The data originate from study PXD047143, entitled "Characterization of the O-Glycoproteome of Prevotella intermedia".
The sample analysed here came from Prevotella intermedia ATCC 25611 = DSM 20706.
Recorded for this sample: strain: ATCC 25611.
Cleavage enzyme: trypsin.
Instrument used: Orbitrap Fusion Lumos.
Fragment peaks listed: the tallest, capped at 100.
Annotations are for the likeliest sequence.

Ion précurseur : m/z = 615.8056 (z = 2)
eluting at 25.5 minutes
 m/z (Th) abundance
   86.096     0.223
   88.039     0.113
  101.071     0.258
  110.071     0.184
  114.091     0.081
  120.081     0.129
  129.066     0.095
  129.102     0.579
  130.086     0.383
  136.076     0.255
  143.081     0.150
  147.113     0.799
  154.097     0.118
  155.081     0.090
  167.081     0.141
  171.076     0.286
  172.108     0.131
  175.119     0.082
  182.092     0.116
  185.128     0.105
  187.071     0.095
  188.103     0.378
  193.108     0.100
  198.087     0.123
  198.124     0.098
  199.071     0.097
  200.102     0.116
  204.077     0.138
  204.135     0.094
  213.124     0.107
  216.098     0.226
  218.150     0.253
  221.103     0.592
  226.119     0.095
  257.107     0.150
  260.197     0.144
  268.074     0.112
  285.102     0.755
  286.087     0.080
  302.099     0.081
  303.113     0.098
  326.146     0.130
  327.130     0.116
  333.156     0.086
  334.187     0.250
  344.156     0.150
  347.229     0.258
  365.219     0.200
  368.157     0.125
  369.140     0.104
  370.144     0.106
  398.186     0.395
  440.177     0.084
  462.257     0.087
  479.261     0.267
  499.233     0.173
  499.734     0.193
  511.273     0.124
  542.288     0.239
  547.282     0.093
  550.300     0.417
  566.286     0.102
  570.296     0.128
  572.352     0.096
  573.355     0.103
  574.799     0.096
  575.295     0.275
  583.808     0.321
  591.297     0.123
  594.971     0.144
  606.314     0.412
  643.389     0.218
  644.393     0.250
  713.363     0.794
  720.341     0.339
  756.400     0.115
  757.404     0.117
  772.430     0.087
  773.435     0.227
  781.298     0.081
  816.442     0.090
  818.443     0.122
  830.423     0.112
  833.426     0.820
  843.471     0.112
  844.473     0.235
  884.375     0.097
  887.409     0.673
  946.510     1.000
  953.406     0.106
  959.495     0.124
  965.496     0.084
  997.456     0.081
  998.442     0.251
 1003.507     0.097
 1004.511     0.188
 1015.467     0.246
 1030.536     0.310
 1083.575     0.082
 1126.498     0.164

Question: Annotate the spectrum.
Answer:
147.113  y_1 +K
260.197  y_2 +I
347.229  y_3 +S
462.257  y_4 +D
591.297  y_5 +E
720.341  y_6 +E
833.426  y_7 +L
946.510  y_8 +L
1083.575  y_9 +H
542.288  y_9^2+
285.102  b_2 +M[+15.9949]H
398.186  b_3 +L
511.273  b_4 +L
884.375  b_7 +EED
129.102  y_1-H2O
130.086  y_1-NH3
221.103  b_2-CH4SO
334.187  b_3-CH4SO
953.406  b_8-H2O
257.107  a_2
583.808  p-CH4SO^2+
86.096  imm. L/I
88.039  imm. D
110.071  imm. H

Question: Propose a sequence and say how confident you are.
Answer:
1. M[+15.9949]HLLEEDSIK (99%)

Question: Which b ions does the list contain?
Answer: b2, b3, b4 and b7.